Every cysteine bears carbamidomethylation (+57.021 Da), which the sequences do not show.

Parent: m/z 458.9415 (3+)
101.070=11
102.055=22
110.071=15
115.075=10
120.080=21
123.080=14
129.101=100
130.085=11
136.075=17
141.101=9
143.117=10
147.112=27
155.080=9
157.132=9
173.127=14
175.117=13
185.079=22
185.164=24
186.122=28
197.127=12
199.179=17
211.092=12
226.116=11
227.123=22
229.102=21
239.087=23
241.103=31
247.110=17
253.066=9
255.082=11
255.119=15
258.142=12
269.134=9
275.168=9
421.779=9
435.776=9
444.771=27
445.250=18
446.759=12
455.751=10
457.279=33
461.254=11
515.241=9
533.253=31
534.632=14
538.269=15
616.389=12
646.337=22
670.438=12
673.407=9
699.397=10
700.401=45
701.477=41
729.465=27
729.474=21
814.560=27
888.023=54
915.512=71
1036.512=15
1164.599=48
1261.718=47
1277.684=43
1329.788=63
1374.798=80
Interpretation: IKRAFLIEEQK (0.99)
Monoisotopic mass: 1373.8031 Da
Precursor error: -0.3 ppm
Intensity explained: 33%
Backbone bonds with an ion: 6 of 10
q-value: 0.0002
Neutral mass: 1373.803 Da
Annotation: 147.112 (y1 +K), 275.168 (y2 +Q), 533.253 (y4 +EE), 646.337 (y5 +I), 1261.718 (y10), 616.389 (b5), 729.474 (b6 +L), 421.779 (b7^2 +I), 129.101 (y1-H2O), 130.085 (y1-NH3), 258.142 (y2-NH3), 515.241 (y4-H2O), 701.477 (a6), 1374.798 (prec), 101.070 (immonium Q), 102.055 (immonium E), 120.080 (immonium F)

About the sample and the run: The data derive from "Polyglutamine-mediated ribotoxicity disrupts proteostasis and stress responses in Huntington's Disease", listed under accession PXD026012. Species listed for the study: Homo sapiens and Mus musculus. Experimental condition: method: HCD, Orbitrap MS/MS peak list (MaxQuant). Protein cleavage by trypsin. Charge deconvolution was applied to those fragments whose charge was readable.